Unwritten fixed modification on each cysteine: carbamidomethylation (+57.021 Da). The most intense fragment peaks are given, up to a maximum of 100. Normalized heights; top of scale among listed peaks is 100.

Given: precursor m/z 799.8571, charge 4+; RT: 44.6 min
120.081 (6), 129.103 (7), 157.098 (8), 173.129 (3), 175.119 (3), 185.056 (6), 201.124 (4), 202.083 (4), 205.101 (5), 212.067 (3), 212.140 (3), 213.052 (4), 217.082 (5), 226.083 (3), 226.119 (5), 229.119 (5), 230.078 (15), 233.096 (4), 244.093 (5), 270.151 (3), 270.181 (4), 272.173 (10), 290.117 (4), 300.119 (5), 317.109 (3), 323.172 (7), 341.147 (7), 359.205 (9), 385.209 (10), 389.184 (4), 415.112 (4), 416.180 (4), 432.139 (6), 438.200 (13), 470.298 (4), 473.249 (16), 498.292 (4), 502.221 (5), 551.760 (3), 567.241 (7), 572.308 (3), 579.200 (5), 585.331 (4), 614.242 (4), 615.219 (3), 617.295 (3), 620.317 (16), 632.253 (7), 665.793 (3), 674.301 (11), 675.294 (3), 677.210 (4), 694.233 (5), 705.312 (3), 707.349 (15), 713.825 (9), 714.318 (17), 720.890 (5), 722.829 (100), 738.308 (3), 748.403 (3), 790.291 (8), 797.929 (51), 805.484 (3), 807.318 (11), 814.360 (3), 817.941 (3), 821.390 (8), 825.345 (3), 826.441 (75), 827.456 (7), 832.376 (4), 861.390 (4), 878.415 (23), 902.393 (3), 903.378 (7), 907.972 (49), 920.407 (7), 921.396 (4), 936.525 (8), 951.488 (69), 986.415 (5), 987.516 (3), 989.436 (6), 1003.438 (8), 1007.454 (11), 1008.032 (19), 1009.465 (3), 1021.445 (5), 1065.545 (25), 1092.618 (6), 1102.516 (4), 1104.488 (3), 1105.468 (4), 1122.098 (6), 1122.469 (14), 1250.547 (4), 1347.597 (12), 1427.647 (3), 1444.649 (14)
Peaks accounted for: y1 at 175.12, y2 at 272.17, y3 at 359.21, y4 at 473.25, y5 at 620.32, y6 at 707.35, y7 at 821.39, y8 at 878.42, y9 at 1007.45, y11 at 1250.55, y12 at 1347.60, y12^2 at 674.30, y13 at 1444.65, y13^2 at 722.83, b2 at 230.08, b3 at 317.11, b4 at 432.14, b5 at 579.20, b6 at 694.23, b7 at 807.32, b8 at 920.41, b9 at 1021.45, y8-NH3 at 861.39, y10-NH3 at 1105.47, y12-NH3^2 at 665.79, y13-H2O^2 at 713.83, y13-NH3^2 at 714.32, y18-NH3^2 at 986.42, b2-H2O at 212.07, b2-NH3 at 213.05, b4-NH3 at 415.11, b6-NH3 at 677.21, b7-NH3 at 790.29, b8-H2O at 902.39, b8-NH3 at 903.38, b9-H2O at 1003.44, b10-H2O at 1102.52, a2 at 202.08, int. TV-CO at 173.13, int. TV at 201.12, int. SE at 217.08, int. NE-H2O at 226.08, int. PQ at 226.12, int. DL at 229.12, int. NE at 244.09, int. PPQ at 323.17, int. NEP at 341.15, int. ETAN at 416.18, int. NEPP at 438.20, int. PPQDE at 567.24, imm F at 120.08
Best match: DNSDFDLLTVSETANEPPQDEGNSFNSPR as its M+1 isotope, strong, 90%
Modifications: none | Chemical formula: C133H199N37O55 | Calculated mass: 3194.3912 Da | Explained intensity: 49% | Cleavages seen: 20 of 28 | Protein match: Eukaryotic translation initiation factor 3 subunit D (EIF3D, O15371) | Observed mass: 3195.399 Da (M+1 peak) | Residues whose order the peaks leave open: D1-N2, V10-E16, Q19-D20

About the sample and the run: The sample analysed here came from Homo sapiens. Proteolytic enzyme: trypsin. Fragmentation = HCD.